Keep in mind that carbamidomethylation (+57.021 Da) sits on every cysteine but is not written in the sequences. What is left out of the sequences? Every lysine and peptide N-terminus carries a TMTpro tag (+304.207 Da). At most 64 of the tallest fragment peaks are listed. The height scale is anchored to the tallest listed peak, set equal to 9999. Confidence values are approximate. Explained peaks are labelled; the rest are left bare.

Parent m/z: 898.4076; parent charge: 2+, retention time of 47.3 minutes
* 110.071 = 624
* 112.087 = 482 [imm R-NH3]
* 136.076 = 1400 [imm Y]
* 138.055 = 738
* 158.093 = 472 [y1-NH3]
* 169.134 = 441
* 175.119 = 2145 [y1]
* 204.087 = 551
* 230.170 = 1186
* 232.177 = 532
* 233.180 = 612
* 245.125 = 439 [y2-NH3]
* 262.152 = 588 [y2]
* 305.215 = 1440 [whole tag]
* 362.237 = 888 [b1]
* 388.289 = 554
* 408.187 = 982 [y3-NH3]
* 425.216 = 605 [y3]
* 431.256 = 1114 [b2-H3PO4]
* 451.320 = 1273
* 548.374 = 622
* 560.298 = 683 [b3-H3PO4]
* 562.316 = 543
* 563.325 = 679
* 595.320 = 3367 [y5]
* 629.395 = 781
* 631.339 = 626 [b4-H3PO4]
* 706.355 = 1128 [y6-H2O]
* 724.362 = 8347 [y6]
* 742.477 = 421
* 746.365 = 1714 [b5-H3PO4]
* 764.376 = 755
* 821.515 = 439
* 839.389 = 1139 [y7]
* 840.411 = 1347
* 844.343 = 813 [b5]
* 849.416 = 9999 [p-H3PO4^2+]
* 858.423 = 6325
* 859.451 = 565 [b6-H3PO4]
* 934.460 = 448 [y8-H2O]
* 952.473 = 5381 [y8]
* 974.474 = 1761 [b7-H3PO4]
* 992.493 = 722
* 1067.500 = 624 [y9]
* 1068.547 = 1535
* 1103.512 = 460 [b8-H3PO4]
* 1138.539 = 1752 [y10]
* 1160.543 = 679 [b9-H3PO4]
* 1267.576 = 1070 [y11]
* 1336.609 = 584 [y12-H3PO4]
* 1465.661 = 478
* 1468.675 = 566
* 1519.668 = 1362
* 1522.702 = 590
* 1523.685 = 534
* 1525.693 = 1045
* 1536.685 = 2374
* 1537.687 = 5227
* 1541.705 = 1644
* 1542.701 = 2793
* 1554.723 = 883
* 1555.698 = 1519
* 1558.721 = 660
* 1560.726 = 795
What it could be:
1) GS(ph)EADIDEGLYSR: almost certain, 99%
Mods: phosphorylation on S2
Formula: C66[13C]7H116N17[15N]2O31P
Calculated monoisotopic mass: 1794.7998 Da
Bonds covered: 11 of 12
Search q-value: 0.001
Organism: Homo sapiens
Cleavage: one end was not made by the enzyme
Order not fixed by the main ion series: G9-L10

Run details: The sample was prepared from Homo sapiens. Sample details: strain: HEC-50B; material: cells; time: 12 days culture; extract: phosphopeptides (Fe-NTA enrichment); mixed conditions: wild type and MAPK14 knockout, 2D monolayer and 3D spheroid; fraction: 2. Digested with trypsin. The fragmentation method was HCD, and the measurements were made on Orbitrap Exploris 480.